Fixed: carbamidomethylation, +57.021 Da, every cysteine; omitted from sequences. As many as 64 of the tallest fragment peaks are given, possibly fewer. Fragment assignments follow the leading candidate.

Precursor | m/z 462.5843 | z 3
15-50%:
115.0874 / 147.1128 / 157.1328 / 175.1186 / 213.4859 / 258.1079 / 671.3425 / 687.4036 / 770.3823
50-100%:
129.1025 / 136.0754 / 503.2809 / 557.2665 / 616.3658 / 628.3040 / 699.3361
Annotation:
147.11: y1 +K
503.28: y4 +EQV
616.37: y5 +I
687.40: y6 +A
557.27: b5
628.30: b6 +A
699.34: b7 +A
770.38: b8 +A
129.10: y1-H2O
671.34: a7
258.11: internal-EQ
Rank 1: ERAAEAAAIEQVK
P(correct): 99%
Mods: none | Precursor mass error: +0.0 ppm | Matched intensity: 80% | Cleavages seen: 6 of 12 | Order not fixed by the main ion series: E1-E5, E10-V12

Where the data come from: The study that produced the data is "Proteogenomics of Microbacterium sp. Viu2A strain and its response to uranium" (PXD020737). The sample was prepared from Microbacterium sp. Conditions of this sample: strain: Viu2A. Enzymatic digestion was performed using trypsin. Spectra were acquired on Q Exactive HF.